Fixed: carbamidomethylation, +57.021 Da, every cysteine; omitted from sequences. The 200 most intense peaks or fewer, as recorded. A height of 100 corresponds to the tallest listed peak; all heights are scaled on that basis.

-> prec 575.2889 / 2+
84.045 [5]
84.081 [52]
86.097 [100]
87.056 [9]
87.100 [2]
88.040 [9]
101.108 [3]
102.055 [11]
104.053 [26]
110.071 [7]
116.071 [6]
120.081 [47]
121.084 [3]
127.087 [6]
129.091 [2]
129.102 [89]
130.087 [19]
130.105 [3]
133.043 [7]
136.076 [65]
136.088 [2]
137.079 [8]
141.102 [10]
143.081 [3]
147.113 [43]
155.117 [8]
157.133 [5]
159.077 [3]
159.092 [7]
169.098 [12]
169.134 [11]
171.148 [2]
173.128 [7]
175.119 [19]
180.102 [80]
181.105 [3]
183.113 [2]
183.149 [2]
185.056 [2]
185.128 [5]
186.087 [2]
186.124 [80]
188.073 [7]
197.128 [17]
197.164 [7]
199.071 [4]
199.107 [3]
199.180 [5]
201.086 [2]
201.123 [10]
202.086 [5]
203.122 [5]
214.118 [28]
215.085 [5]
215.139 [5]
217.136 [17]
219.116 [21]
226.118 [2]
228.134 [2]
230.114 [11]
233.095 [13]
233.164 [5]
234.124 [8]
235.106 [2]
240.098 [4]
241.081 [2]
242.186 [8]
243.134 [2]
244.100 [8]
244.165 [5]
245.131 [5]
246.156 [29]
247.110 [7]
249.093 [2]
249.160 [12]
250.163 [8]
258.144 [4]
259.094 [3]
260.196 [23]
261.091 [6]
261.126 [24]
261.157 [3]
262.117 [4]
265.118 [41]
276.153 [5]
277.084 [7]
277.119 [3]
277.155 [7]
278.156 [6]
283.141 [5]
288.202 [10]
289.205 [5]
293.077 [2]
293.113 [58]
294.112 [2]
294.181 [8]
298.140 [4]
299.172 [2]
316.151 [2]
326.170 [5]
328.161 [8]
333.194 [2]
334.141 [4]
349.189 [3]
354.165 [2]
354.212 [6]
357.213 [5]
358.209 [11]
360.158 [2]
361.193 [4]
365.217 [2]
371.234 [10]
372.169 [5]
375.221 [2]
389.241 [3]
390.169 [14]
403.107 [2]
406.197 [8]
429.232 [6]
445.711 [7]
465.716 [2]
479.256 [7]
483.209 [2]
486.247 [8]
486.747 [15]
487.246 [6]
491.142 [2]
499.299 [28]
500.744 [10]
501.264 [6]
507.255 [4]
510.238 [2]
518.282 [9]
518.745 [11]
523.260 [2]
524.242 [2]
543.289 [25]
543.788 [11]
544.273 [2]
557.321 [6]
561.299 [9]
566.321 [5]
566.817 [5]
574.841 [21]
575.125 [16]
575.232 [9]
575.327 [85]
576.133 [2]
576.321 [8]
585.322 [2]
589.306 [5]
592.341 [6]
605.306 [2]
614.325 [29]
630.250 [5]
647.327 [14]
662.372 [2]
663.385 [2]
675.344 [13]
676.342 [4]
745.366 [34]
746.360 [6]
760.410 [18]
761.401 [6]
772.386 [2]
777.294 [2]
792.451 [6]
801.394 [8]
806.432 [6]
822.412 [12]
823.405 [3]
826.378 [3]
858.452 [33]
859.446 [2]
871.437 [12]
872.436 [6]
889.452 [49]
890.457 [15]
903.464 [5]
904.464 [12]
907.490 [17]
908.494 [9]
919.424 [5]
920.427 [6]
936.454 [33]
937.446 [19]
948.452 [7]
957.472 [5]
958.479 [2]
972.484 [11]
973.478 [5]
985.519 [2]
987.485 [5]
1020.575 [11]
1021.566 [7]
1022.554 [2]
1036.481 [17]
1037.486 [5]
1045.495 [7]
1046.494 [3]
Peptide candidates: {"IM[+15.9949]ELEEELK": 0.99}
PTMs: oxidation on M2
Elemental formula: C49H84N10O19S
Precursor mass error: -0.2 ppm
Matched intensity: 30%
Backbone bonds with an ion: 8 of 8
Source protein: Tropomyosin (PSYICH_LOCUS13360, A0A9P0GJV2)
Residues: 190-198
Precursor neutral mass: 1148.563 Da
Order not fixed by the main ion series: none
Peak labels:
84.045,imm(E-H2O)
84.081,imm(K-NH3)
86.097,imm(L/I)
87.100,imm(L/I) isotope
101.108,imm(K)
102.055,imm(E)
104.053,imm(M)
129.102,y1-H2O
130.087,y1-NH3
130.105,y1-H2O isotope
147.113,y1
197.128,b2-CH4SO
260.196,y2
261.126,b2
326.170,b3-CH4SO
371.234,y3-H2O
389.241,y3
390.169,b3
486.747,y8-CH4SO 2+
487.246,y8-CH4SO 2+ isotope
510.238,y8-NH3 2+
518.282,y4
518.745,y8 2+
543.289,prec-CH4SO 2+
543.788,prec-CH4SO 2+ isotope
647.327,y5
760.410,y6
826.378,b7-CH4SO
871.437,y7-H2O
872.436,y7-H2O isotope
889.452,y7
890.457,y7 isotope
972.484,y8-CH4SO
1036.481,y8
1037.486,y8 isotope
Looks chimeric with: KLDTVINAFK, charge 2, m/z 574.84; its peaks: b2 242.186, y2 294.181, b3 357.213, y3 365.217, y5 592.341, y8 907.490, y9 1020.575

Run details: The sample was sourced from Psylliodes chrysocephalus. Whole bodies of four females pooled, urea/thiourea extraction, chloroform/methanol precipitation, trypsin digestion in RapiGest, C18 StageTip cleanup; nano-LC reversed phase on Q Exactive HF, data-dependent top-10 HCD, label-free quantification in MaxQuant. Experimental condition: material: whole body, adult females (pool of 4). Proteolysis: trypsin. The technique used to fragment the peptides was HCD.